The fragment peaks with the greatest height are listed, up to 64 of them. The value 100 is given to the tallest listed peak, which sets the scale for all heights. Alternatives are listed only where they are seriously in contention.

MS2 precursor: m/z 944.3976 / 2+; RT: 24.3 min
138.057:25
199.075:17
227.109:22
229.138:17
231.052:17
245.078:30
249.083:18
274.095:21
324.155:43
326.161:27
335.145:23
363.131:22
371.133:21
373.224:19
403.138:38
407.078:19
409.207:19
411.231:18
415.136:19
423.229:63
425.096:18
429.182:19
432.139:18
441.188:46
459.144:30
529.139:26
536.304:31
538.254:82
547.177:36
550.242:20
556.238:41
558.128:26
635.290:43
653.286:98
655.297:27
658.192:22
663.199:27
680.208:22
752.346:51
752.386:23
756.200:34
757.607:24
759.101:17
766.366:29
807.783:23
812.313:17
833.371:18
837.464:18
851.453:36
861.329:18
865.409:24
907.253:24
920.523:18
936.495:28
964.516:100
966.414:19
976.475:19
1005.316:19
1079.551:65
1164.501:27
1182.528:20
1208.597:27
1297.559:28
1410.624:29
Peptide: PPEVDDVVDESDDNDDI
Certainty: 0.90
Molecular formula: C76H114N18O38
Theoretical neutral mass: 1886.7541 Da
Precursor error: +14.0 ppm
Neutral mass: 1886.781 Da
Stretches of unproven order: P1-E3, V8-S11, D13-I17
Ions assigned:
138.057:25 (none)
199.075:17 (none)
227.109:22 (none)
229.138:17 (none)
231.052:17 (none)
245.078:30 (none)
249.083:18 (none)
274.095:21 (none)
324.155:43 (b3+)
326.161:27 (none)
335.145:23 (none)
363.131:22 (none)
371.133:21 (none)
373.224:19 (none)
403.138:38 (none)
407.078:19 (none)
409.207:19 (none)
411.231:18 (none)
415.136:19 (none)
423.229:63 (b4+)
425.096:18 (none)
429.182:19 (none)
432.139:18 (SDDN internal)
441.188:46 (none)
459.144:30 (none)
529.139:26 (none)
536.304:31 (none)
538.254:82 (b5+)
547.177:36 (none)
550.242:20 (none)
556.238:41 (PEVDD internal)
558.128:26 (none)
635.290:43 (b6-H2O+)
653.286:98 (b6+)
655.297:27 (PEVDDV internal)
658.192:22 (none)
663.199:27 (none)
680.208:22 (none)
752.346:51 (b7+)
752.386:23 (none)
756.200:34 (none)
757.607:24 (none)
759.101:17 (none)
766.366:29 (none)
807.783:23 (none)
812.313:17 (none)
833.371:18 (none)
837.464:18 (none)
851.453:36 (none)
861.329:18 (none)
865.409:24 (none)
907.253:24 (none)
920.523:18 (none)
936.495:28 (none)
964.516:100 (none)
966.414:19 (none)
976.475:19 (none)
1005.316:19 (none)
1079.551:65 (none)
1164.501:27 (b11-H2O+)
1182.528:20 (b11+)
1208.597:27 (none)
1297.559:28 (b12+)
1410.624:29 (none)

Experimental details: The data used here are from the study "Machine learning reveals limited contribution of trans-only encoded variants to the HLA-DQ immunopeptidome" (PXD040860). Derived from Homo sapiens. Experimental condition: run type: fraction series; strain: IHW09063; material: HLA-homozygous B lymphoblastoid cells; medium: RPMI with 15% fetal bovine serum and sodium pyruvate; extract: HLA-DQ-bound peptides (SPVL3 antibody affinity eluate); fraction: RP-HPLC fraction 20. No enzymatic digestion preceded the measurement of these peptides. Mass spectrometer: TripleTOF 5600.